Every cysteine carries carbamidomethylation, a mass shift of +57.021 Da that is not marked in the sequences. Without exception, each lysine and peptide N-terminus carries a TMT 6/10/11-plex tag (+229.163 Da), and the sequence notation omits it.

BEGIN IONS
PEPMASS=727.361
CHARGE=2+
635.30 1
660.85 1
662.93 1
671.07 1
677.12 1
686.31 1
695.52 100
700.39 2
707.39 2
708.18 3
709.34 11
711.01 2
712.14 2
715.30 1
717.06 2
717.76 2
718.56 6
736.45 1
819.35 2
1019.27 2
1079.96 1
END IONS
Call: unknown

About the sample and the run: This one is from Saccharomyces cerevisiae. Sample conditions: run type: fraction series; method: TMT 2-plex, multinotch SPS-MS3, Orbitrap Fusion; fraction: fraction 8. Low-resolution MS/MS; allow 0.5 m/z on fragment masses.